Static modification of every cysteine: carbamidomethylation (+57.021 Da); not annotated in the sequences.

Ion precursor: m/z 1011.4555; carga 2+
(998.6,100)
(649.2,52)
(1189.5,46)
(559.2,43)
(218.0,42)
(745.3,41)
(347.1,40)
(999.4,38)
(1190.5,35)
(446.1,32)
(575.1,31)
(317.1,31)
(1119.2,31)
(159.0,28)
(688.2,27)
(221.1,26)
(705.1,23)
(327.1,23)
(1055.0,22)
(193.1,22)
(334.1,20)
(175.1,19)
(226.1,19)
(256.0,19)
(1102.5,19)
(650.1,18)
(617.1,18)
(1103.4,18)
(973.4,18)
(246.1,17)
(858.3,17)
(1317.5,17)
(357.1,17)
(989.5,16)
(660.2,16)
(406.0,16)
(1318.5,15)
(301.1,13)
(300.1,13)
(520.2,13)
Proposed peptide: GCEMNIQSEDLWLEAAR (confidence 0.99)
Modifications: only the fixed ones | Chemical formula: C84H132N24O30S2 | Precursor error: -0.9 ppm | Matched intensity: 52% | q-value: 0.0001 | Organism: Drosophila melanogaster | Neutral mass: 2020.896 Da | Order not fixed by the main ion series: G1-C2, M4-I6
What each peak is:
(998.6,100) [n/a]
(649.2,52) [n/a]
(1189.5,46) [y10]
(559.2,43) [y5]
(218.0,42) [b2]
(745.3,41) [y6]
(347.1,40) [b3]
(999.4,38) [n/a]
(1190.5,35) [y10 iso1]
(446.1,32) [y4]
(575.1,31) [b5-NH3]
(317.1,31) [y3]
(1119.2,31) [n/a]
(159.0,28) [immonium W]
(688.2,27) [b6-NH3]
(221.1,26) [n/a]
(705.1,23) [b6]
(327.1,23) [n/a]
(1055.0,22) [n/a]
(193.1,22) [n/a]
(334.1,20) [n/a]
(175.1,19) [y1]
(226.1,19) [n/a]
(256.0,19) [n/a]
(1102.5,19) [y9]
(650.1,18) [n/a]
(617.1,18) [n/a]
(1103.4,18) [n/a]
(973.4,18) [y8]
(246.1,17) [y2]
(858.3,17) [y7]
(1317.5,17) [y11]
(357.1,17) [n/a]
(989.5,16) [n/a]
(660.2,16) [n/a]
(406.0,16) [n/a]
(1318.5,15) [y11 iso1]
(301.1,13) [n/a]
(300.1,13) [y3-NH3]
(520.2,13) [n/a]

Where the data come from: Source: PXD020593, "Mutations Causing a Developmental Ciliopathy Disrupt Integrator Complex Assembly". The study covers Drosophila melanogaster and Homo sapiens. Sample conditions: strain: S2. Digestion was done with trypsin. Tandem mass spectra were obtained on Orbitrap Fusion. Fragment m/z values are accurate only to about 0.5.